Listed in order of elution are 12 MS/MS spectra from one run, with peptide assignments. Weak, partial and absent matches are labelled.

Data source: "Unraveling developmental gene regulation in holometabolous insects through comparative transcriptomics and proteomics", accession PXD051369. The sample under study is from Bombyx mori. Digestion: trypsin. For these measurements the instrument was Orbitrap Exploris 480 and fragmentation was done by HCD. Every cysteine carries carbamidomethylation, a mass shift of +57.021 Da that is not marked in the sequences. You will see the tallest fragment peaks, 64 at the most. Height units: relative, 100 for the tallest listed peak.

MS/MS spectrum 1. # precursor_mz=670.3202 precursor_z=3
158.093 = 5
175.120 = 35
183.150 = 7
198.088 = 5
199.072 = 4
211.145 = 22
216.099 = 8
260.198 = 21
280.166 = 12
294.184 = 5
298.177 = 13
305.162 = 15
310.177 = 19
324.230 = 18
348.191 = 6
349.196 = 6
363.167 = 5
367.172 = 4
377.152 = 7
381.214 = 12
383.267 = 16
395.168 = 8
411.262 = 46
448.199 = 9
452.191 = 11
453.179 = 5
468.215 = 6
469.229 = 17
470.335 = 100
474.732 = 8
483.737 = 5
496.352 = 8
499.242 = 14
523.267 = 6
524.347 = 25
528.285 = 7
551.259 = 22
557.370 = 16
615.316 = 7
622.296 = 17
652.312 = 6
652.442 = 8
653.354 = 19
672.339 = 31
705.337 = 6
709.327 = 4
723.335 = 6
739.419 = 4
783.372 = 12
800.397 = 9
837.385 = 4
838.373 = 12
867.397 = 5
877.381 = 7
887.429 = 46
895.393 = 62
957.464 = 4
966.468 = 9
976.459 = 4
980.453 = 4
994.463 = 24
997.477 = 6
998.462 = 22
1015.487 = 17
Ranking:
* ADAHGVATN[Deamidated]GVQSQGSFAYK [0.98]
Explained intensity: 47%; Protein's organism: Bombyx mori
Peak identities:
- 310.177: y2
- 381.214: y3
- 528.285: y4
- 615.316: y5
- 672.339: y6
- 800.397: y7
- 887.429: y8
- 1015.487: y9
- 395.168: b4
- 198.088: b4^2
- 452.191: b5
- 551.259: b6
- 622.296: b7
- 838.373: b9
- 895.393: b10
- 448.199: b10^2
- 994.463: b11
- 783.372: y7-NH3
- 997.477: y9-H2O
- 998.462: y9-NH3
- 499.242: y9-H2O^2
- 705.337: b8-H2O
- 877.381: b10-H2O
- 976.459: b11-H2O
- 367.172: a4
- 523.267: a6
- 867.397: a10
- 966.468: a11
- 216.099: int(QS)
- 363.167: int(GSFA)

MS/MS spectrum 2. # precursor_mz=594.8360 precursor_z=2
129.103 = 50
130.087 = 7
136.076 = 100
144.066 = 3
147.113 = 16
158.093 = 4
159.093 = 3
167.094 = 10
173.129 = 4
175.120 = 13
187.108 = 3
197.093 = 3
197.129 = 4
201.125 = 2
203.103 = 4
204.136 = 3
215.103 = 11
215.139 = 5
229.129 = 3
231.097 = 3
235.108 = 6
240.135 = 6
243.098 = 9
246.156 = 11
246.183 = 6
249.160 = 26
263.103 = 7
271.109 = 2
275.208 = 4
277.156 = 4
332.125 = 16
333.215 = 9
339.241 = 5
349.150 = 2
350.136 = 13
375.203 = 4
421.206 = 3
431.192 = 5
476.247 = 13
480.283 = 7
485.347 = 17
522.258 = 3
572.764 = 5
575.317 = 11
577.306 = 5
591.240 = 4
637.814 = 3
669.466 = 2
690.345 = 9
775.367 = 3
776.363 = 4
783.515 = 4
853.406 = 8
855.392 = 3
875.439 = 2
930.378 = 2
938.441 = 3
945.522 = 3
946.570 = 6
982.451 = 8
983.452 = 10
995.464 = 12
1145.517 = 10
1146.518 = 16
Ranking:
* [Acetyl]-AEYNAIPLKK [0.85]
* something else [0.15]
Explained intensity: 42%; Protein's organism: Bombyx mori
Peak identities:
- 147.113: y1
- 275.208: y2
- 485.347: y4
- 669.466: y6
- 783.515: y7
- 946.570: y8
- 243.098: b2
- 591.240: b5
- 129.103: y1-H2O
- 130.087: y1-NH3
- 215.103: a2
- 339.241: int(PLK)
- 349.150: int(YNA)
- 136.076: immonium Y

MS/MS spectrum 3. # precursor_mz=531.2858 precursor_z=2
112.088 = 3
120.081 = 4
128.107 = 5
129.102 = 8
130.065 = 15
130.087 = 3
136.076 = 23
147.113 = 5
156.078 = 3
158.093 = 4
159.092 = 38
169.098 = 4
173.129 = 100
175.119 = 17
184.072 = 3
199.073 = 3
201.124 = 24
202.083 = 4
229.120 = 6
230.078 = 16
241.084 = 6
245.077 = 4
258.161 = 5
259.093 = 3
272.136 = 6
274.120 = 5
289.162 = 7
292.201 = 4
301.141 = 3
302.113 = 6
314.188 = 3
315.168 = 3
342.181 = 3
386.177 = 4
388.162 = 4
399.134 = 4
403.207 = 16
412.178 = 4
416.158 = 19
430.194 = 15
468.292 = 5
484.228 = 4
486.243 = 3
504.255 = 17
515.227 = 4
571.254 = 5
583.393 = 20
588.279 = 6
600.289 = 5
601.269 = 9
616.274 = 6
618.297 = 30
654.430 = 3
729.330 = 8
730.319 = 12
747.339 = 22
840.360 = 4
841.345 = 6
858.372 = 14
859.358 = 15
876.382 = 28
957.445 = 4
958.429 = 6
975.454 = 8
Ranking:
* EDYAPVVIR [0.60]
* something else [0.40]
Peak identities:
- 175.119: y1
- 583.393: y5
- 292.201: y5^2
- 654.430: y6
- 245.077: b2
- 158.093: y1-NH3
- 112.088: immonium R-NH3
- 136.076: immonium Y

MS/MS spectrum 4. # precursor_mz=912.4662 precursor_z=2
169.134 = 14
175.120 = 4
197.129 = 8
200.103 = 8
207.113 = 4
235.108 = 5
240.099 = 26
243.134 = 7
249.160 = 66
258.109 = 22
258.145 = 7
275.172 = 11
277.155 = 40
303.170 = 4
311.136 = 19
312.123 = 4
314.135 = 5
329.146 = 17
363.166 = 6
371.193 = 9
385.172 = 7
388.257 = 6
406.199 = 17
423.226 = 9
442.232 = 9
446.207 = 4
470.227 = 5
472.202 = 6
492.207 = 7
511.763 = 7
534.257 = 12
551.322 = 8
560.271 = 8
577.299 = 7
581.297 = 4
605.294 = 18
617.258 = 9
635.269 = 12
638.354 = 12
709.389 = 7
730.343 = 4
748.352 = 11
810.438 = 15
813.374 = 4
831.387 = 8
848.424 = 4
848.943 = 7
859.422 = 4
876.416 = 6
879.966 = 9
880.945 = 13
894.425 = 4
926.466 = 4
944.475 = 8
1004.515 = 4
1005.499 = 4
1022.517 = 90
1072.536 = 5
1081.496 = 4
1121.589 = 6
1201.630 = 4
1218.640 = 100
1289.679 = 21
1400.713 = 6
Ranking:
* YIEQAPVPDTASYIQK as its M+1 isotope [0.99]
Explained intensity: 79%; Protein's organism: Bombyx mori
Peak identities:
- 275.172: y2
- 388.257: y3
- 551.322: y4
- 638.354: y5
- 709.389: y6
- 810.438: y7
- 1022.517: y9
- 511.763: y9^2
- 1121.589: y10
- 1218.640: y11
- 1289.679: y12
- 277.155: b2
- 406.199: b3
- 534.257: b4
- 605.294: b5
- 258.145: y2-NH3
- 1004.515: y9-H2O
- 1005.499: y9-NH3
- 1400.713: y13-NH3
- 249.160: a2
- 577.299: a5
- 169.134: int(PV-CO)
- 197.129: int(PV)
- 200.103: int(QA)
- 240.099: int(EQ-H2O)
- 243.134: int(IE)
- 258.109: int(EQ)
- 311.136: int(EQA-H2O)
- 314.135: int(PDT)
- 329.146: int(EQA)
- 371.193: int(IEQ)
- 385.172: int(PDTA)
- 442.232: int(IEQA)
- 472.202: int(PDTAS)
- 581.297: int(PVPDTA)
- 635.269: int(PDTASY)

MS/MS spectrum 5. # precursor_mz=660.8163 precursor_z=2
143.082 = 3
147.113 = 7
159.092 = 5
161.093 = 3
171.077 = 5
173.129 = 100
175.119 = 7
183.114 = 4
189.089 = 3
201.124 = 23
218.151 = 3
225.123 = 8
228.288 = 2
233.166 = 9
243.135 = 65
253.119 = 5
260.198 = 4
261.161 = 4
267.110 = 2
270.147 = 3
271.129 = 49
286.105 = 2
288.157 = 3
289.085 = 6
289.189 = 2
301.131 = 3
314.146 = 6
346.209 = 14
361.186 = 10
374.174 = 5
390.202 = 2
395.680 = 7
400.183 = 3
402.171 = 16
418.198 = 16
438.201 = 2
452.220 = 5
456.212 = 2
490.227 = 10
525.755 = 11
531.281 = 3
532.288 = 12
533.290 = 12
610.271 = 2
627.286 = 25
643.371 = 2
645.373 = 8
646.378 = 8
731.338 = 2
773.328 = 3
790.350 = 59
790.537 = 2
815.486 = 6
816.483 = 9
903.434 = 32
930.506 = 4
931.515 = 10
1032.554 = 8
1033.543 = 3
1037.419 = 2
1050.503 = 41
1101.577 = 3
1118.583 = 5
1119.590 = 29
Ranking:
* [Acetyl]-DIFIYHEGER [0.30]
* something else [0.70]
Peak identities:
- 175.119: y1
- 361.186: y3
- 490.227: y4
- 627.286: y5
- 314.146: y5^2
- 790.350: y6
- 395.680: y6^2
- 903.434: y7
- 452.220: y7^2
- 1050.503: y8
- 525.755: y8^2
- 271.129: b2
- 418.198: b3
- 531.281: b4
- 773.328: y6-NH3
- 253.119: b2-H2O
- 400.183: b3-H2O
- 243.135: a2
- 390.202: a3
- 233.166: int(IF-CO)
- 261.161: int(IF)
- 267.110: int(HE)
- 301.131: int(YH)

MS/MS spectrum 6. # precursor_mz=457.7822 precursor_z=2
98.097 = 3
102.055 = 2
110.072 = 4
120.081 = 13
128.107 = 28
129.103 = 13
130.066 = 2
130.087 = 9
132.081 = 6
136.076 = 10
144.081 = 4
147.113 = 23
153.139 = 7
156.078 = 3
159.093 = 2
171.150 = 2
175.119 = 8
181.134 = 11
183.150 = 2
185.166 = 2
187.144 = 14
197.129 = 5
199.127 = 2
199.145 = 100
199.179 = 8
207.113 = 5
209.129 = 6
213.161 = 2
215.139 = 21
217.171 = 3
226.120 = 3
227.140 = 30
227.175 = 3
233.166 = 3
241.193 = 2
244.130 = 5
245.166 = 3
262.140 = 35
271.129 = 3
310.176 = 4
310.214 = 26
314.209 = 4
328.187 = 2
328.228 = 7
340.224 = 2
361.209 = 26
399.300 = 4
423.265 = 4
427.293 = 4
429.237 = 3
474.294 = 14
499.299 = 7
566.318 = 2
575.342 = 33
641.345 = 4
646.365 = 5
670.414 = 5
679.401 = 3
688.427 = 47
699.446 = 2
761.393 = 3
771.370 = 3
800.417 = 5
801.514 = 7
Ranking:
* [Acetyl]-ALLTLVDK [0.80]
* something else [0.20]
Peak identities:
- 147.113: y1
- 262.140: y2
- 361.209: y3
- 474.294: y4
- 575.342: y5
- 688.427: y6
- 801.514: y7
- 227.140: b2
- 340.224: b3
- 129.103: y1-H2O
- 130.087: y1-NH3
- 244.130: y2-H2O
- 670.414: y6-H2O
- 209.129: b2-H2O
- 423.265: b4-H2O
- 199.145: a2
- 185.166: int(LV-CO)
- 187.144: int(LT-CO)
- 197.129: int(LT-H2O)
- 213.161: int(LV)
- 215.139: int(LT)
- 227.175: int(LL)
- 314.209: int(TLV)
- 328.187: int(LVD)
- 427.293: int(LTLV)
- 429.237: int(TLVD)

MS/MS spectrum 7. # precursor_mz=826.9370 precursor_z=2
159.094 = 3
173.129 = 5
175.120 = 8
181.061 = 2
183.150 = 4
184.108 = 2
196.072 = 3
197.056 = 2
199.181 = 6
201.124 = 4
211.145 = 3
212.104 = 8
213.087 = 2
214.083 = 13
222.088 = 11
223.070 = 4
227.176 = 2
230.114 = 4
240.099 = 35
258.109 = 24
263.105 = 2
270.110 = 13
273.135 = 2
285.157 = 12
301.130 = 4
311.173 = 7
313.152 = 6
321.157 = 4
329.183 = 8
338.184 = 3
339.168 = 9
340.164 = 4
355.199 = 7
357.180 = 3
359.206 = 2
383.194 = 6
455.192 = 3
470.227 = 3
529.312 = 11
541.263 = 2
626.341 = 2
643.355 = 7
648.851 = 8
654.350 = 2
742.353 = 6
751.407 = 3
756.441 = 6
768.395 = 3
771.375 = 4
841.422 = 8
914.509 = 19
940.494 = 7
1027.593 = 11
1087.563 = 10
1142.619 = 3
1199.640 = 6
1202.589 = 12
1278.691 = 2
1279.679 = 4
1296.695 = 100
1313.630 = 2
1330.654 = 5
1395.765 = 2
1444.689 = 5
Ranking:
* [Acetyl]-NTVPGDISALNPSGIR [0.85]
* something else [0.15]
Explained intensity: 65%; Protein's organism: Bombyx mori
Peak identities:
- 175.120: y1
- 529.312: y5
- 643.355: y6
- 756.441: y7
- 914.509: y9
- 1027.593: y10
- 1142.619: y11
- 1199.640: y12
- 1296.695: y13
- 648.851: y13^2
- 1395.765: y14
- 258.109: b2
- 357.180: b3
- 1278.691: y13-H2O
- 1279.679: y13-NH3
- 240.099: b2-H2O
- 339.168: b3-H2O
- 230.114: a2
- 329.183: a3
- 173.129: int(TV-CO)
- 184.108: int(NP-CO)
- 201.124: int(TV)
- 212.104: int(NP)
- 270.110: int(PGD)
- 355.199: int(TVPG)
- 383.194: int(PGDI)
- 470.227: int(PGDIS)
- 541.263: int(PGDISA)

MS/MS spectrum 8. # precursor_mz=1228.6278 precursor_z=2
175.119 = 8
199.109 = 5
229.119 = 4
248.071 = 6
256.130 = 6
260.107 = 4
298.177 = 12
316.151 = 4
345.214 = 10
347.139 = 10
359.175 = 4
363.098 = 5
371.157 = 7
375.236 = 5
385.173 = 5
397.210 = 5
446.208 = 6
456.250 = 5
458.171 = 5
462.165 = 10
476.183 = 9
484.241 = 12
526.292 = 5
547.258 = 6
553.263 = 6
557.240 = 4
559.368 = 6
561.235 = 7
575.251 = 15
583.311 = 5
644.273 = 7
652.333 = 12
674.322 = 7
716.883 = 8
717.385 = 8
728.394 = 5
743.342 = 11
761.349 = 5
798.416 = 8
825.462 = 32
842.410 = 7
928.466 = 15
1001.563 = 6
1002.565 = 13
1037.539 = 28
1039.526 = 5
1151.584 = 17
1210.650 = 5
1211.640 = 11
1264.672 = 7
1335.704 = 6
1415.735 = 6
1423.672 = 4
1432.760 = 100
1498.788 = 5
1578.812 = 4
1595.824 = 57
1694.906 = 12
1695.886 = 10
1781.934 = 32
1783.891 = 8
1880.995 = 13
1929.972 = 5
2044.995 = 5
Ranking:
* LDSCVVSVYPALNPDHEALSLR as its M+1 isotope [0.99]
Explained intensity: 69%
Peak identities:
- 175.119: y1
- 375.236: y3
- 825.462: y7
- 1037.539: y9
- 1151.584: y10
- 1264.672: y11
- 1335.704: y12
- 1432.760: y13
- 716.883: y13^2
- 1595.824: y14
- 798.416: y14^2
- 1694.906: y15
- 1781.934: y16
- 1880.995: y17
- 229.119: b2
- 316.151: b3
- 476.183: b4
- 575.251: b5
- 674.322: b6
- 761.349: b7
- 1415.735: y13-NH3
- 458.171: b4-H2O
- 557.240: b5-H2O
- 743.342: b7-H2O
- 842.410: b8-H2O
- 547.258: a5
- 248.071: int(SC)
- 260.107: int(CV)
- 347.139: int(SCV)
- 359.175: int(CVV)
- 363.098: int(DSC)
- 446.208: int(SCVV)
- 462.165: int(DSCV)
- 717.385: y13^2+i

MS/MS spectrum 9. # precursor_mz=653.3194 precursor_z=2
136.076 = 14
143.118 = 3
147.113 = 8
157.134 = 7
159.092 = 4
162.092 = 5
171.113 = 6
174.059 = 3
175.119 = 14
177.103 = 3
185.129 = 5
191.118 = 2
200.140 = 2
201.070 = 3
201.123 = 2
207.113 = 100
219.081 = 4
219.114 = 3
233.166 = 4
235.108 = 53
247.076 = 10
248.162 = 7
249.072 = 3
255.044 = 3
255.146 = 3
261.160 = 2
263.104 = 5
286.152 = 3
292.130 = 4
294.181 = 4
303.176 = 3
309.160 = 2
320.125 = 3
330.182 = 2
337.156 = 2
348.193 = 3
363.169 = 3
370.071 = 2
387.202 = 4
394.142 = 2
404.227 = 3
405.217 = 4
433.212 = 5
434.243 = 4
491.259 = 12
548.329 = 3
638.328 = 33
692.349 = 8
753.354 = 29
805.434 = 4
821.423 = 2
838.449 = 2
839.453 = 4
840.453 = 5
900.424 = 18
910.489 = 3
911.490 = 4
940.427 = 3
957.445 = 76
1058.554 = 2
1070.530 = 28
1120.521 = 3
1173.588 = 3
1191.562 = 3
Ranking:
* SFLGFDFSTQR as its M+1 isotope [0.99]
Explained intensity: 72%; Protein's organism: Bombyx mori
Peak identities:
- 175.119: y1
- 303.176: y2
- 404.227: y3
- 491.259: y4
- 638.328: y5
- 753.354: y6
- 900.424: y7
- 957.445: y8
- 1070.530: y9
- 235.108: b2
- 348.193: b3
- 405.217: b4
- 286.152: y2-NH3
- 940.427: y8-NH3
- 330.182: b3-H2O
- 387.202: b4-H2O
- 207.113: a2
- 143.118: int(LG-CO)
- 171.113: int(LG)
- 233.166: int(FL-CO)
- 261.160: int(FL)
- 263.104: int(FD)
- 320.125: int(GFD)
- 433.212: int(LGFD)

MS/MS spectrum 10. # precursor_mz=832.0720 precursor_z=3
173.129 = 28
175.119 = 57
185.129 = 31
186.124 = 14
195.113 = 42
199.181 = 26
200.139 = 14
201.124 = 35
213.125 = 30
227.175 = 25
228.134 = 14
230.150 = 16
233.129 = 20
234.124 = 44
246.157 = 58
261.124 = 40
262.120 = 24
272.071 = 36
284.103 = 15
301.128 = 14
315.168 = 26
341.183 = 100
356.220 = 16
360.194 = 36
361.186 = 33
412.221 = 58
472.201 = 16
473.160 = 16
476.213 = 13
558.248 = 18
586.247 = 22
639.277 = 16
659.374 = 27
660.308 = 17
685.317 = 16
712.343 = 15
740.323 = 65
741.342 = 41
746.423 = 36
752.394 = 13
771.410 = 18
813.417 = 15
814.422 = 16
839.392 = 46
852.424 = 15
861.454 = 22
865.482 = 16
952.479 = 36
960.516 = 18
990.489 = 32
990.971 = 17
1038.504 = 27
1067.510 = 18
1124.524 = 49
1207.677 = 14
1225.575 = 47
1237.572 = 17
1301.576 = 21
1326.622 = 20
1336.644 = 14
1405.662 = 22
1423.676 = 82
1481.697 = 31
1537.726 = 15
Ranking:
* [Acetyl]-VAQAPYVWNPTTGDLVTYDDAR [0.85]
* something else [0.15]
Explained intensity: 57%
Peak identities:
- 175.119: y1
- 246.157: y2
- 361.186: y3
- 476.213: y4
- 639.277: y5
- 740.323: y6
- 839.392: y7
- 952.479: y8
- 1067.510: y9
- 1124.524: y10
- 1225.575: y11
- 1326.622: y12
- 1423.676: y13
- 712.343: y13^2
- 1537.726: y14
- 213.125: b2
- 341.183: b3
- 412.221: b4
- 771.410: b7
- 1405.662: y13-H2O
- 195.113: b2-H2O
- 185.129: a2
- 173.129: int(VT-CO)
- 201.124: int(VT)
- 233.129: int(PY-CO)
- 261.124: int(PY)
- 360.194: int(PYV)

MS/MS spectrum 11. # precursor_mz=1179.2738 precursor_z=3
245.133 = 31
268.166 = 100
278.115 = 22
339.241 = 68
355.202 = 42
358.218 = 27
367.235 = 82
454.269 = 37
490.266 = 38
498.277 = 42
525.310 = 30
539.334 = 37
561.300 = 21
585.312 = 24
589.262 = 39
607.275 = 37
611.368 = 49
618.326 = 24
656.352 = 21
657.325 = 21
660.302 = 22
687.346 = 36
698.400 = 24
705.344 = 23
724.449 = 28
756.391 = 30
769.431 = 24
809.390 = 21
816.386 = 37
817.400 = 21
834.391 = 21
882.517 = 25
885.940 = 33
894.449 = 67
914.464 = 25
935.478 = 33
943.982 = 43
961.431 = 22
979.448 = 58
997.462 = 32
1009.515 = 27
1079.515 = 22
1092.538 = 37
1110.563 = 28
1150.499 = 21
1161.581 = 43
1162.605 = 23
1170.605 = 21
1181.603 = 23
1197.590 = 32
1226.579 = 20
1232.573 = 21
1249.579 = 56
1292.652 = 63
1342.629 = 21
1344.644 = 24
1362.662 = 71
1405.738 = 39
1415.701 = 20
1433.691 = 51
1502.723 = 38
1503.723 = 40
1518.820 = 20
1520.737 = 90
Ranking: no reliable match

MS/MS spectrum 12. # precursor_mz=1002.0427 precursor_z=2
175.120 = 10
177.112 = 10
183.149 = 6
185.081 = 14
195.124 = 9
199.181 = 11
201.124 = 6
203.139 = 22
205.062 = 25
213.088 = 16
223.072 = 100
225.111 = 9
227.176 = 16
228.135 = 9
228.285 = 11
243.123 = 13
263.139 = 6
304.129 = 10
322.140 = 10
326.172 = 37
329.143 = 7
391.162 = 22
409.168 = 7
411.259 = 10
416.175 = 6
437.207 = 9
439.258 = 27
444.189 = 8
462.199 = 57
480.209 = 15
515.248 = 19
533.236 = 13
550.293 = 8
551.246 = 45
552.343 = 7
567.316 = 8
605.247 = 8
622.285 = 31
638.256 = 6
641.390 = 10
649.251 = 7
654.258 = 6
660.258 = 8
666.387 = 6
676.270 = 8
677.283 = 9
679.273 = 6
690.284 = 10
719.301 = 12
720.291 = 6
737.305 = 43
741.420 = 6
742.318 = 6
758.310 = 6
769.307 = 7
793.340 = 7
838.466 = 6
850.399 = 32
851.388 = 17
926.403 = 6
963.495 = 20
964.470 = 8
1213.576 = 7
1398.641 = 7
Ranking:
* EAVSAAADLLATVQPDLIIA with a sodium ion in place of a proton (+21.982 Da); the site is not settled [0.90]
Protein's organism: Bombyx mori
Peak identities:
- 203.139: y2
- 641.390: y6
- 223.072: b2
- 322.140: b3
- 409.168: b4
- 480.209: b5
- 551.246: b6
- 622.285: b7
- 737.305: b8
- 850.399: b9
- 963.495: b10
- 205.062: b2-H2O
- 304.129: b3-H2O
- 391.162: b4-H2O
- 462.199: b5-H2O
- 533.236: b6-H2O
- 719.301: b8-H2O
- 199.181: int(LL-CO)
- 201.124: int(TV)
- 213.088: int(PD)
- 227.176: int(LL)
- 228.135: int(VQ)
- 326.172: int(PDL)
- 439.258: int(PDLI)
- 552.343: int(PDLII)